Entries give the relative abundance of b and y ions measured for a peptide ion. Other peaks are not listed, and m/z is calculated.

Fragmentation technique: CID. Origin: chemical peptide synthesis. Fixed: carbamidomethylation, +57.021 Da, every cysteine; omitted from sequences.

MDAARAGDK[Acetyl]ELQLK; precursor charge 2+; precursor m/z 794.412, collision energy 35
260.1969[5.0] = y2
318.1118[2.0] = b3
337.1580[1.0] = b7++
388.2554[4.0] = y3
389.1489[1.0] = b4
479.7242[1.0] = b9++
486.7717[2.0] = y8++
501.3395[14.0] = y4
544.2455[6.0] = b10++
545.2501[9.0] = b5
600.7875[9.0] = b11++
616.2872[3.0] = b6
630.3821[5.0] = y5
635.8593[30.0] = y11++
664.8168[10.0] = b12++
671.3779[100.0] = y12++
673.3086[4.0] = b7
721.3588[8.0] = b13++
728.8914[3.0] = y13++
788.3356[46.0] = b8
800.4876[26.0] = y6
915.5146[1.0] = y7
958.4411[7.0] = b9
972.5360[5.0] = y8
1043.5731[8.0] = y9
1087.4836[29.0] = b10
1199.6743[1.0] = y10
1200.5677[24.0] = b11
1270.7114[1.0] = y11
1328.6263[28.0] = b12
1441.7104[17.0] = b13

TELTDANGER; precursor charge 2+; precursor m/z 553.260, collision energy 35
175.1190[7.0] = y1
231.0975[49.0] = b2
304.1616[2.0] = y2
344.1816[20.0] = b3
361.1830[9.0] = y3
381.6725[1.0] = y7++
438.2145[23.0] = y8++
445.2293[13.0] = b4
475.2259[17.0] = y4
502.7358[5.0] = y9++
546.2631[16.0] = y5
560.2562[3.0] = b5
631.2933[7.0] = b6
661.2900[33.0] = y6
745.3363[5.0] = b7
762.3376[65.0] = y7
802.3577[2.0] = b8
875.4218[100.0] = y8
931.4003[17.0] = b9

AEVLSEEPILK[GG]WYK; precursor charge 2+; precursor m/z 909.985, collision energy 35
300.1554[10.0] = b3
310.1761[4.0] = y2
413.2395[5.0] = b4
496.2554[23.0] = y3
500.2715[3.0] = b5
531.3107[3.0] = y7++
629.3141[6.0] = b6
660.3533[1.0] = y9++
703.8694[10.0] = y10++
738.3933[23.0] = y4
758.3567[12.0] = b7
760.4114[12.0] = y11++
809.9456[7.0] = y12++
836.9327[2.0] = b13++
851.4774[16.0] = y5
855.4094[2.0] = b8
964.5615[3.0] = y6
968.4935[5.0] = b9
1061.6143[100.0] = y7
1081.5775[7.0] = b10
1190.6569[33.0] = y8
1319.6995[18.0] = y9
1323.7155[12.0] = b11
1406.7314[34.0] = y10
1509.7948[4.0] = b12
1519.8156[4.0] = y11
1672.8582[3.0] = b13

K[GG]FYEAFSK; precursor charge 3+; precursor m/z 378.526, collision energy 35
147.1128[13.0] = y1
191.1103[11.0] = y3++
195.6104[6.0] = b2++
226.6288[48.0] = y4++
234.1448[24.0] = y2
277.1421[17.0] = b3++
291.1501[20.0] = y5++
341.6634[71.0] = b4++
372.6818[67.0] = y6++
381.2133[1.0] = y3
390.2136[92.0] = b2
446.2160[8.0] = y7++
450.7162[7.0] = b6++
452.2504[100.0] = y4
494.2322[3.0] = b7++
553.2769[22.0] = b3
581.2930[76.0] = y5
682.3195[18.0] = b4
744.3563[15.0] = y6
753.3566[6.0] = b5

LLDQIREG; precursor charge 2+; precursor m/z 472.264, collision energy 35
205.0819[2.0] = y2
227.1754[27.0] = b2
342.2024[10.0] = b3
359.1799[7.0] = y6++
361.1830[23.0] = y3
370.2267[2.0] = b6++
415.7220[5.0] = y7++
434.7480[14.0] = b7++
583.3450[9.0] = b5
602.3256[12.0] = y5
717.3526[100.0] = y6
739.4461[12.0] = b6
830.4366[5.0] = y7

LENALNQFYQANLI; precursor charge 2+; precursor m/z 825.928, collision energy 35
541.2980[80.0] = b5
558.3246[40.0] = y5
655.3409[60.0] = b6
721.3879[80.0] = y6
783.3995[100.0] = b7
868.4564[80.0] = y7
930.4680[60.0] = b8
996.5149[60.0] = y8
1093.5312[60.0] = b9
1110.5579[100.0] = y9
1221.5898[40.0] = b10

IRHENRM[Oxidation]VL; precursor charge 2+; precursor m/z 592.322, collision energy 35
526.7745[22.2] = b8++
536.2939[100.0] = b4
648.3497[33.3] = y5
914.4512[11.1] = y7

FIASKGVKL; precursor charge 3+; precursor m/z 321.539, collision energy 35
261.1598[12.0] = b2
272.6945[1.0] = y5++
274.1656[1.0] = b5++
351.7291[100.0] = y7++
408.2711[16.0] = y8++
416.2867[3.0] = y4